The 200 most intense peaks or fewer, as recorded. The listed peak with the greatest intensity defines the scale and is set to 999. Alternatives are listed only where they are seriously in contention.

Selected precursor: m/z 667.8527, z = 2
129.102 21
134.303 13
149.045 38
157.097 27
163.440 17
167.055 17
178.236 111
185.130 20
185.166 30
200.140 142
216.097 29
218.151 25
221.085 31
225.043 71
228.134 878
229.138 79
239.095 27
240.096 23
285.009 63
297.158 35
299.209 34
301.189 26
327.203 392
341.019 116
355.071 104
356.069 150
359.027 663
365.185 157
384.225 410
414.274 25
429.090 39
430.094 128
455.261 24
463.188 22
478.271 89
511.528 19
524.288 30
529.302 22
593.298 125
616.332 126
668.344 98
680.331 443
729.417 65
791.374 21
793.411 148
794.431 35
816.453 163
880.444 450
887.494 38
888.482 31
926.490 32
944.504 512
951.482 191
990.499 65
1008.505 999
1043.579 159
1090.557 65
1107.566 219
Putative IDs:
1. [Carbamyl]-AIVGASLSDIM[Oxidation]AK (90%)
Order not shown by the fragments: A1-I2, A12-K13
Ions assigned: 218.15 y2, 365.19 y3, 478.27 y4, 593.30 y5, 680.33 y6, 793.41 y7, 880.44 y8, 951.48 y9, 1008.51 y10, 1107.57 y11, 228.13 b2, 327.20 b3, 384.23 b4, 455.26 b5, 129.10 y1-H2O, 301.19 y3-CH4SO, 414.27 y4-CH4SO, 529.30 y5-CH4SO, 616.33 y6-CH4SO, 729.42 y7-CH4SO, 944.50 y10-CH4SO, 990.50 y10-H2O, 1043.58 y11-CH4SO, 524.29 b6-H2O, 200.14 a2, 299.21 a3, 157.10 int VG, 216.10 int GAS, 463.19 int SDIM[Oxidation], 229.14 b2 M+1

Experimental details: Species in the dataset: Spodoptera frugiperda and Trichoplusia ni. The peptides come from proteins digested with trypsin. The peak lists were processed by MaxQuant, which moves fragments of known charge to their 1+ m/z.